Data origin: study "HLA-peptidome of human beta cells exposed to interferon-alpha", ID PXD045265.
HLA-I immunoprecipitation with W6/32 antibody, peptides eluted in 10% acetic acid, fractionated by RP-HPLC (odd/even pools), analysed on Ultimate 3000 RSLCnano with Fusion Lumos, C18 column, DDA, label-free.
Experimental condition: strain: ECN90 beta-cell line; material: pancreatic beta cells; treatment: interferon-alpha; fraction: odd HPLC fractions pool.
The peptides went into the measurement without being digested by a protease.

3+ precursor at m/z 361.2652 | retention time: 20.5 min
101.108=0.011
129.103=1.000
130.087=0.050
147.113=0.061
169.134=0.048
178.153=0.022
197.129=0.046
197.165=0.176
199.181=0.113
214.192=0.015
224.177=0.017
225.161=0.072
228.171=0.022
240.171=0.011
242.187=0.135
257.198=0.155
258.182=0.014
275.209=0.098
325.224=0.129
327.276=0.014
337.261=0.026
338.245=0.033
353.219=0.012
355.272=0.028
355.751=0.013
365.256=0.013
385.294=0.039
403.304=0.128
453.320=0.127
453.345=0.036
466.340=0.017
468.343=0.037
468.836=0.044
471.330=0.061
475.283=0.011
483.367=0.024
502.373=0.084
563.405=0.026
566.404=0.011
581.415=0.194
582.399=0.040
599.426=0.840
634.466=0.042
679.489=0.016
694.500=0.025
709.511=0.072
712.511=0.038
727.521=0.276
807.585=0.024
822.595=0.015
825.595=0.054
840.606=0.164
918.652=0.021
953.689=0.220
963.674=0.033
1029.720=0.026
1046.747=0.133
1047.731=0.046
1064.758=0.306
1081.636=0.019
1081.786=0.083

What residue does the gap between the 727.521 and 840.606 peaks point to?
The step is 113.085; leucine or isoleucine (L/I) has residue mass 113.084 and matches it.

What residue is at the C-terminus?
Lysine [K].

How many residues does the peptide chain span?
The peptide has 9 residues.

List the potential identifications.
{"KILKPVKKK": "99%"}

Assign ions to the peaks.
147.113 (y1), 275.209 (y2), 403.304 (y3), 502.373 (y4), 599.426 (y5), 727.521 (y6), 840.606 (y7), 953.689 (y8), 242.187 (b2), 355.272 (b3), 483.367 (b4), 679.489 (b6), 807.585 (b7), 468.343 (b8^2+), 129.103 (y1-18), 130.087 (y1-17), 257.198 (y2-18), 258.182 (y2-17), 385.294 (y3-18), 582.399 (y5-17), 355.751 (y6-17^2+), 468.836 (y8-17^2+), 224.177 (b2-18), 225.161 (b2-17), 337.261 (b3-18), 338.245 (b3-17), 169.134 (b3-18^2+), 466.340 (b4-17), 918.652 (b8-17), 101.108 (a1), 214.192 (a2), 327.276 (a3), 1081.786 (prec), 197.129 (internal PV), 228.171 (internal VK), 325.224 (internal KPV), 453.320 (internal KPVK)

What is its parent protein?
Casein kinase II subunit alpha (CSNK2A1, P68400), residues 68 to 76; it is shared, with other genes numbering 2.

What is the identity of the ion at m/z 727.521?
The signal at m/z 727.521 is annotated y6: the last 6 residues (KPVKKK), charge 1+.

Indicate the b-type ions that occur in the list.
b2, b3, b4, b6, b7 and b8.